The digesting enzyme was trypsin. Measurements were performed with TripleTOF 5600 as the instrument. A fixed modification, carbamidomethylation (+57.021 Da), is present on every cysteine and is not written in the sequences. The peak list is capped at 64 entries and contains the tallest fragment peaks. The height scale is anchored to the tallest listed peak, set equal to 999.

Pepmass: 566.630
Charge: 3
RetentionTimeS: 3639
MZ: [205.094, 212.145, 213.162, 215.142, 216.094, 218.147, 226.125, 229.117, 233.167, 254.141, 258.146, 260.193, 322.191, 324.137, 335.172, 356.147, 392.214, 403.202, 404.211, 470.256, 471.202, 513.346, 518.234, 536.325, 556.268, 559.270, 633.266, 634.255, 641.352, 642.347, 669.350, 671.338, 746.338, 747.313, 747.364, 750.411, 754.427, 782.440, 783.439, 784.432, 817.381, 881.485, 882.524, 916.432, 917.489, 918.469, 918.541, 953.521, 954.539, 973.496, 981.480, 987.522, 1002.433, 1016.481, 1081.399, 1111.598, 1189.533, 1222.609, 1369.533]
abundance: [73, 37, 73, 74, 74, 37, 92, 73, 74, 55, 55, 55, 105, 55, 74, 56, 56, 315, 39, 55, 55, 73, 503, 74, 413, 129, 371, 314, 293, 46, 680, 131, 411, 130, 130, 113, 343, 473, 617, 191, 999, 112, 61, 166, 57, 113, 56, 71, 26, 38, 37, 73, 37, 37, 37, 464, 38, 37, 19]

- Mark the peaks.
  y7 = 817.381 | b6 = 669.350 | y4 = 518.234 | b7 = 782.440 | b5 = 556.268 | y6 = 746.338 | y5 = 633.266 | y3 = 403.202 | a6 = 641.352 | y8 = 916.432 | int(IV) = 213.162 | int(LD) = 229.117

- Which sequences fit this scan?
  RNPMGLIVALDDNNR (prob. 0.99)

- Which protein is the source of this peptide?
  Maltase (A0A8K9XXQ2), residues 884 to 898; it is shared, with other genes numbering 9.

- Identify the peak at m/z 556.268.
  The signal at m/z 556.268 corresponds to b5, namely the first 5 residues (RNPMG), charge 1+.

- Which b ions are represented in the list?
  b5, b6 and b7.